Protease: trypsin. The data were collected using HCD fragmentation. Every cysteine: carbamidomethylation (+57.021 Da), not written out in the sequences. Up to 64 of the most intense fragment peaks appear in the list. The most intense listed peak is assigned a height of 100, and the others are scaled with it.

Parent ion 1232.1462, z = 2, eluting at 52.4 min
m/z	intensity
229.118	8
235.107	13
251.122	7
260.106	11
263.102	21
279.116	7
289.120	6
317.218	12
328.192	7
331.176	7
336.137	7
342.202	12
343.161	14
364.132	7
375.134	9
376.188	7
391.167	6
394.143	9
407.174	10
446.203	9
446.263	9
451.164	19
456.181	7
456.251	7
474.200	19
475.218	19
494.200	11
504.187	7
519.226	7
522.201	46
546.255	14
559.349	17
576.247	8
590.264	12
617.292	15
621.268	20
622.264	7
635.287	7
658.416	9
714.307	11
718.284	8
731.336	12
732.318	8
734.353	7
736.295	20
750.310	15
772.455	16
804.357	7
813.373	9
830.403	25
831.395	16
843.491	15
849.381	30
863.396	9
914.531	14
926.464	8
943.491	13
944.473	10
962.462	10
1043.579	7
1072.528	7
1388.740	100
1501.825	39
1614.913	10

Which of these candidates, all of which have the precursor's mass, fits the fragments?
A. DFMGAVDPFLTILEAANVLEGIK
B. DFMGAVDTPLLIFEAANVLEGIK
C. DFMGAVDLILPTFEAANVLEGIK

Answer C: DFMGAVDLILPTFEAANVLEGIK. Number of matched b and y ions: 14 for A, 14 for B and 19 for C.

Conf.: secure
Labelled peaks:
1388.740 → y13
522.201 → b5
1501.825 → y14
849.381 → b8
263.102 → b2
621.268 → b6
736.295 → b7
475.218 → PTFE internal
451.164 → b4
559.349 → y5
772.455 → y7
617.292 → PTFEAA internal
843.491 → y8
343.161 → GAVD internal
914.531 → y9
546.255 → PTFEA internal
235.107 → a2
342.202 → DLI internal
317.218 → y3
260.106 → MGA internal
962.462 → b9
1614.913 → y15
407.174 → FMGA internal
658.416 → y6
446.263 → y4
394.143 → b3
718.284 → b7-H2O
229.118 → DL internal
1043.579 → y10
279.116 → FM internal
504.187 → b5-H2O
251.122 → FM-CO internal
336.137 → FMG internal